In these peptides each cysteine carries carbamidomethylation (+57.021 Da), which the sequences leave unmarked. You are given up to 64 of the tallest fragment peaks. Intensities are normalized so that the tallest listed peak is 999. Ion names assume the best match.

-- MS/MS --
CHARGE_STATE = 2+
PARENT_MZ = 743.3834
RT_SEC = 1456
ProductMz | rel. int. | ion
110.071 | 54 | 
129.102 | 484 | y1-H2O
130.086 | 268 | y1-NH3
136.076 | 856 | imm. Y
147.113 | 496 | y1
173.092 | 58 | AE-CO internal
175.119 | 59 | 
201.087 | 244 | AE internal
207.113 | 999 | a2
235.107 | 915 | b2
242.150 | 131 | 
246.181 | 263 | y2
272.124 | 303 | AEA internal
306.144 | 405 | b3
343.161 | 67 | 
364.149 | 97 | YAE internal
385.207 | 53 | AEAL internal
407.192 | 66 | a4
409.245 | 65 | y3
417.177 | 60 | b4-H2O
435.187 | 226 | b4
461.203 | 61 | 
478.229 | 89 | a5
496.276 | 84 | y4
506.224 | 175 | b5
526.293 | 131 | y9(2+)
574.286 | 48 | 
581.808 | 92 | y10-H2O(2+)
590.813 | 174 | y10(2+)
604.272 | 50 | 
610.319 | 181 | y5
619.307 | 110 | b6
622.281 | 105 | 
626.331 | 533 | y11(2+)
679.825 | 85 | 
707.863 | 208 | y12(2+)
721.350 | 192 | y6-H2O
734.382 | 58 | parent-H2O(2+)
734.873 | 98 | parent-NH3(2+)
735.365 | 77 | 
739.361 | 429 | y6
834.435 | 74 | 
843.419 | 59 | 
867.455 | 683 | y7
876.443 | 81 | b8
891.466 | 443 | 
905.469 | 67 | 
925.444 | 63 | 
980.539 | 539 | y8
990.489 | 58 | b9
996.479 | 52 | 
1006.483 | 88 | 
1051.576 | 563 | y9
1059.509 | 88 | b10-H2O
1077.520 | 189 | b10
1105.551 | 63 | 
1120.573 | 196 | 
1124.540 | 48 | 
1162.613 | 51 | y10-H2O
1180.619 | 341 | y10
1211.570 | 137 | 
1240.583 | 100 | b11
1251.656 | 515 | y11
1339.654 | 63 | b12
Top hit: AYAEALKENSYVK (prob. 0.99)
Chemical formula: C67H104N16O22
Mass error: +0.8 ppm
Bonds covered: 12 of 12
Protein match: Tropomodulin-1 (TMOD1, P28289)
Position in protein: 215-227
Species: Homo sapiens

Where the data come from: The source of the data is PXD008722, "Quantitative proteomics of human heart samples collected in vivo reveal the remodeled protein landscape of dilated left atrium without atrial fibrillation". The sample derives from Homo sapiens. Sample details: material: right atrium biopsy; clinical group: mitral valve regurgitation; fraction: 9. Enzyme used for proteolysis: trypsin. These are HCD spectra acquired on Q Exactive.